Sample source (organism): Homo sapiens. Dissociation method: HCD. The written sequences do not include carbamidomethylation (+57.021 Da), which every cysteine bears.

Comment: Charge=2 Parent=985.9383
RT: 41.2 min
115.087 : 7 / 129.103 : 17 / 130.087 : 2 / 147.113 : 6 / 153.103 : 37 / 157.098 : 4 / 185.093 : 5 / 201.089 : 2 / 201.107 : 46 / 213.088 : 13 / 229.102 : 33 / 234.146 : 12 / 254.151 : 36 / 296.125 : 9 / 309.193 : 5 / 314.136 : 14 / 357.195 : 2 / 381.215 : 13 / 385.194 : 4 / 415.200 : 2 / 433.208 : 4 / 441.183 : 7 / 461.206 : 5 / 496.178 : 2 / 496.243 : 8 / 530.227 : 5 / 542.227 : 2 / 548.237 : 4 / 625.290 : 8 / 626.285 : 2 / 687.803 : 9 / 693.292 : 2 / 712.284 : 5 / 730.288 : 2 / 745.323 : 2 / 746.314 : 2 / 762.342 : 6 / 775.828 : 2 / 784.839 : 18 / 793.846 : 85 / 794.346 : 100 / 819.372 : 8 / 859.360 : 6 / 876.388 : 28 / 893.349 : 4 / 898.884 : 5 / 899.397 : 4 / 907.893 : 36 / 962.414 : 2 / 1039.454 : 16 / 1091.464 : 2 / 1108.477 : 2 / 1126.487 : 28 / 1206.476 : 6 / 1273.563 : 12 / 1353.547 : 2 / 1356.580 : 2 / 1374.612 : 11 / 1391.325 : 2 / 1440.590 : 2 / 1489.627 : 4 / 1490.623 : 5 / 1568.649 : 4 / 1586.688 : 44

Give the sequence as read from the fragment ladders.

The neutral mass of the precursor (m/z 985.9383, 2+) is 1969.862 Da.

y series, C-terminal residue first, counted from water plus a proton (19.018):
y1 147.113: +128.095 = K
y2 234.146: +87.033 = S
y3 381.215: +147.069 = F
y4 496.243: +115.028 = D
y5 625.290: +129.047 = E
y6 762.342: +137.052 = H
y7 819.372: +57.030 = G
y8 876.388: +57.016 = G
y9 1039.454: +163.066 = Y
y10 1126.487: +87.033 = S
y11 1273.563: +147.076 = F
y12 1374.612: +101.049 = T
y13 1489.627: +115.015 = D
y14 1586.688: +97.061 = P
Mass difference, last y ion to MH+: 384.18 = a gap (residues unknown)

b series from the N-terminal end, starting value H+ (1.007):
b ion 157.098: +156.091 = possibly R, or G + V (order not shown)
b ion 254.151: +97.053 = P
b ion 385.194: +131.043 = M

The steps fix <gap 156.091>PMPDTFSYGGHEDFSK, where a mass stands for residues that they leave open.

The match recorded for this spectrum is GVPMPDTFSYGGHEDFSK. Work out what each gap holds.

The gap of 156.091 is GV, calculated 156.090.
Peptide mass: 1969.852 Da (calculated).

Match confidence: 99%
Peak annotations: 147.113: y1; 234.146: y2; 381.215: y3; 496.243: y4; 625.290: y5; 762.342: y6; 819.372: y7; 876.388: y8; 1039.454: y9; 1126.487: y10; 1273.563: y11; 1374.612: y12; 687.803: y12^2+; 1489.627: y13; 745.323: y13^2+; 1586.688: y14; 793.846: y14^2+; 859.360: y15^2+; 907.893: y16^2+; 157.098: b2; 254.151: b3; 385.194: b4; 130.087: y1-NH3; 1108.477: y10-H2O; 1356.580: y12-H2O; 784.839: y14-H2O^2+; 898.884: y16-H2O^2+; 129.103: a2; 357.195: a4; 185.093: PD-CO internal; 201.107: PM-CO internal; 213.088: PD internal; 229.102: PM internal; 296.125: PDT-H2O internal; 314.136: PDT internal; 441.183: PMPD internal; 461.206: PDTF internal; 542.227: PMPDT internal; 548.237: PDTFS internal; 794.346: y14^2+ M+1; 1490.623: y13 M+1